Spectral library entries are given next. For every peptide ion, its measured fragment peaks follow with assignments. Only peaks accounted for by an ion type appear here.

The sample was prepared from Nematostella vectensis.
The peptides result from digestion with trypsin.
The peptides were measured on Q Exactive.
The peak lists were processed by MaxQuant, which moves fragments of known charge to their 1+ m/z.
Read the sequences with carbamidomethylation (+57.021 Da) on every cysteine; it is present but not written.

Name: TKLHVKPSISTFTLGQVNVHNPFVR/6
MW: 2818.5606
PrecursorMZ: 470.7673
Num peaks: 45
197.128 29 TL-H2O internal
209.139 3 HV-CO internal
214.119 9 VN internal
215.139 11 TL internal
230.149 9 b2
237.136 8 HV internal
251.149 5 LH internal
252.109 10 HN internal
259.658 4 y4++
274.187 8 y2
285.157 3 GQV internal
325.223 4 b3-H2O
343.234 4 b3
350.218 4 LHV internal
351.177 5 NVH internal
421.254 5 y3
465.219 4 NVHN internal
480.289 13 b4
480.946 4 b13+++
483.255 6 y8-NH3++
502.818 4 b9++
518.309 67 y4
579.361 33 b5
605.331 6 y10++
615.321 12 y5-NH3
632.351 57 y5
707.458 7 b6
711.909 17 b13-H2O++
752.386 3 y6-NH3
769.409 100 y6
868.480 27 y7
982.522 62 y8
1004.626 4 b9
1081.590 56 y9
1091.659 5 b10
1174.699 26 b11-H2O
1249.641 24 y11-NH3
1266.670 53 y11
1311.775 13 a12
1321.756 9 b12-H2O
1339.771 33 b12
1379.757 7 y12
1422.811 5 b13-H2O
1440.821 20 b13
1480.809 7 y13
Probability: 99%

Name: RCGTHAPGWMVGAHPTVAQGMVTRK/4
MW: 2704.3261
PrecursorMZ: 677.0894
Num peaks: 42
199.108 1 PT internal
297.631 3 b5-H2O++
298.174 1 PTV internal
341.161 6 PGW internal
390.680 3 b7++
404.259 2 y3
457.200 2 b4-H2O
472.199 6 PGWM internal
475.207 5 b4
503.329 3 y4
584.272 24 a5
612.266 61 b5
634.366 2 y5
655.308 28 a6
683.303 83 b6
819.449 10 y7
890.487 14 y8
934.985 5 y17++
935.486 6 y17++ 13C
954.982 2 y18-NH3++
989.562 8 y9
995.461 11 a9
1023.456 9 b9
1090.601 1 y10
1154.495 10 b10
1187.655 52 y11
1253.567 6 b11
1324.705 7 y12
1381.628 3 b13
1452.771 21 y14
1518.684 13 b14
1551.840 22 y15
1682.877 27 y16
1698.776 5 b16-H2O
1716.787 3 b16
1797.835 3 b17-H2O
1815.863 2 b17
1886.890 6 b18
1925.977 24 y18
2005.020 3 y19-H2O
2023.033 100 y19
2705.333 82 precursor
Probability: 99%

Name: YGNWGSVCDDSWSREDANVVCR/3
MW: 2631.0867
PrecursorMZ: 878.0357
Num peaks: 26
193.098 1 a2
221.092 5 b2
318.123 2 y2-NH3
335.135 14 b3
434.216 1 y3
493.221 5 a4
521.215 2 b4
561.216 3 b5-NH3
718.366 8 y6
797.348 9 y13++
833.405 2 y7
962.432 1 y8
1047.946 5 y18-NH3++
1205.576 2 y10
1235.036 2 y21++
1478.677 22 y12
1708.723 5 y14
1868.762 35 y15
1967.827 18 y16
2054.862 33 y17
2111.882 100 y18
2280.973 3 y19-NH3
2297.962 29 b20
2395.011 1 y20-NH3
2412.022 1 y20
2469.020 5 y21
Probability: 99%